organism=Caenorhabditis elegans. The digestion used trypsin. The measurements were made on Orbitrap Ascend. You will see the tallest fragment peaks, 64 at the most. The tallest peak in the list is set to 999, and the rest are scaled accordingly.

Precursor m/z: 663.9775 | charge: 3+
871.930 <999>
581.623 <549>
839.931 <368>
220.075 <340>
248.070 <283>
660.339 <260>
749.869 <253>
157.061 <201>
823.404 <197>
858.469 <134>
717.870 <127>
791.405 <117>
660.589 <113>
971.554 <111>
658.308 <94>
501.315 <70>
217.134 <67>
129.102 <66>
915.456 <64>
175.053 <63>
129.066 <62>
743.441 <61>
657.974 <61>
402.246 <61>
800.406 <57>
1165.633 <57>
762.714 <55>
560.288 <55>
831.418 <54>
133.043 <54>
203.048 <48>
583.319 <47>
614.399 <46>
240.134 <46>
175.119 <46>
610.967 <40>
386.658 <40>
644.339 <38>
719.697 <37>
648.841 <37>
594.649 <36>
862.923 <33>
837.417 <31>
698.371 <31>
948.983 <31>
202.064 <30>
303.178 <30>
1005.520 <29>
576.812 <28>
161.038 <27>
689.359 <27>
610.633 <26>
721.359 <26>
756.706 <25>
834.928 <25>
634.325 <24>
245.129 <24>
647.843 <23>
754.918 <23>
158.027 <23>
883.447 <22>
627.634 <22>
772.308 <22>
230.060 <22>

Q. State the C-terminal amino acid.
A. Arginine (R).

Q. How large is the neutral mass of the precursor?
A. 1988.911 Da, where the mass equals 3 times (m/z − 1.00728).

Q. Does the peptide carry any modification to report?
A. Yes. Reportable: carbamidomethylation on C1, oxidation on M6 and carbamidomethylation on H8.

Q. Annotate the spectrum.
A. y1 +R 175.12, y2 +Q 303.18, y3 +V 402.25, y4 +V 501.32, y5 +I 614.40, y6 +E 743.44, y7 +D 858.47, y8 +L 971.55, y9 +H[Carbamidomethyl] 1165.63, y9++ 583.32, y10++ +E 647.84, y11++ +M[Oxidation] 721.36, y12++ +G 749.87, y13++ +F 823.40, y14++ +P 871.93, y14+++ 581.62, y15+++ +S 610.63, b2 +C[Carbamidomethyl]S 248.07, y11-CH4SO++ 689.36, y12-CH4SO++ 717.87, y13-CH4SO++ 791.41, y14-CH4SO++ 839.93, y14-H2O++ 862.92, b2-H2O 230.06, a1 133.04, a2 220.08, parent-H2O+++ 657.97, parent-NH3+++ 658.31, internal-PF-CO 217.13, internal-PF 245.13, internal-PFGM[Oxidation]EH[Carbamidomethyl] 772.31, y15+++ isotope 610.97

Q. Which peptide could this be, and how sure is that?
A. {"C[Carbamidomethyl]SPFGM[Oxidation]EH[Carbamidomethyl]LDEIVVQR": 0.90}